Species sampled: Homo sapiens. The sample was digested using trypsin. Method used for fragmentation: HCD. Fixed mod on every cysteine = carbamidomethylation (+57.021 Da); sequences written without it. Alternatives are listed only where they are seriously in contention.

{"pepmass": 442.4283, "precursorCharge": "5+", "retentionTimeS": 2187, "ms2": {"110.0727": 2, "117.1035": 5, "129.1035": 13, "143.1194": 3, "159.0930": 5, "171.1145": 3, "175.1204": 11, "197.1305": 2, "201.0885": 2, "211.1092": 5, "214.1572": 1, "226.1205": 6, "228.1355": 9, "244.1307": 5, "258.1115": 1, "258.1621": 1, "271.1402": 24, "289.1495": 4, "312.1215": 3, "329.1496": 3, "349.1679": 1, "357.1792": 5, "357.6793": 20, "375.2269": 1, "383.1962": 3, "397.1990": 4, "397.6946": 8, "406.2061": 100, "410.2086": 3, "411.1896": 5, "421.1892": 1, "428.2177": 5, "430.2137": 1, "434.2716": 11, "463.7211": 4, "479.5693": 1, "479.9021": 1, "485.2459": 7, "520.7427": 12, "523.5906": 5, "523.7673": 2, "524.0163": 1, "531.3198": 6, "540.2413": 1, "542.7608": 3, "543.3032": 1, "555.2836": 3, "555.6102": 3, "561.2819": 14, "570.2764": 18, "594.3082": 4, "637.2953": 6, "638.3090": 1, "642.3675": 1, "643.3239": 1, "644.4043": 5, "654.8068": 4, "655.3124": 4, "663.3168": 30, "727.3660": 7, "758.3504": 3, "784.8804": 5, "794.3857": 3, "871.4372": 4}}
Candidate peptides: {"VQEAVLDKWVNDPHRMDR": "99%"}
Formula: C95H150N30O29S; Precursor mass error: +6.6 ppm; Matched intensity: 81%; Organism: Homo sapiens; Order taken from the database: V1-Q2, M16-D17
Fragment matches:
110.0727	immonium H
143.1194	int(AV-CO)
159.0930	immonium W
171.1145	int(AV)
175.1204	y(1)
201.0885	int(EA)
211.1092	b(2)-NH3
228.1355	b(2)
244.1307	int(DK)
258.1115	int(QE)
271.1402	y(6)^3+
289.1495	y(4)^2+
329.1496	int(QEA)
349.1679	y(5)-NH3^2+
357.1792	b(3)
357.6793	y(5)^2+
397.1990	y(6)-H2O^2+
397.6946	y(6)-NH3^2+
406.2061	y(6)^2+
410.2086	b(4)-H2O
411.1896	b(4)-NH3
421.1892	y(3)
428.2177	b(4)
430.2137	int(DKW)
463.7211	y(7)^2+
485.2459	y(11)^3+
520.7427	y(8)^2+
523.5906	y(12)^3+
540.2413	int(HRMD)
561.2819	y(13)^3+
570.2764	y(9)^2+
594.3082	y(14)^3+
637.2953	int(PHRMD)
654.8068	y(10)-NH3^2+
655.3124	y(10)-NH3^2+ isotope
663.3168	y(10)^2+
727.3660	y(11)^2+
784.8804	y(12)^2+
794.3857	y(6)-NH3